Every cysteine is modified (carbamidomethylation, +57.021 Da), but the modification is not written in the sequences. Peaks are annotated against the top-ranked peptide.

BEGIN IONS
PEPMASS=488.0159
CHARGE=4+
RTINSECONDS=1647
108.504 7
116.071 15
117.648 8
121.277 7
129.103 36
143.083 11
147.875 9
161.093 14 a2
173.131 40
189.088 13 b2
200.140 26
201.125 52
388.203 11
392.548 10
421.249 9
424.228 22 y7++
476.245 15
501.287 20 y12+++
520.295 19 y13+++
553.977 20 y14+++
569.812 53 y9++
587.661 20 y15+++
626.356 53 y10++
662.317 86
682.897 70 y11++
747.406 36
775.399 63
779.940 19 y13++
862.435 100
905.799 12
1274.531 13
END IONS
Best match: STTTGHLIYKCGGIDK[+42.0470]R (medium); else STTTGHLIYK[+42.0470]CGGIDKR (very low)
The peaks do not settle the modification site.
Observed mass: 1948.034 Da

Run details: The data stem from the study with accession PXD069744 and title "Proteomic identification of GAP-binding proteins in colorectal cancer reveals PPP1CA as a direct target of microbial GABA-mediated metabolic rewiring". The sample was sourced from Homo sapiens. Peptides were generated by digestion with trypsin. The spectra come from Orbitrap Fusion Lumos, and fragmentation was by HCD.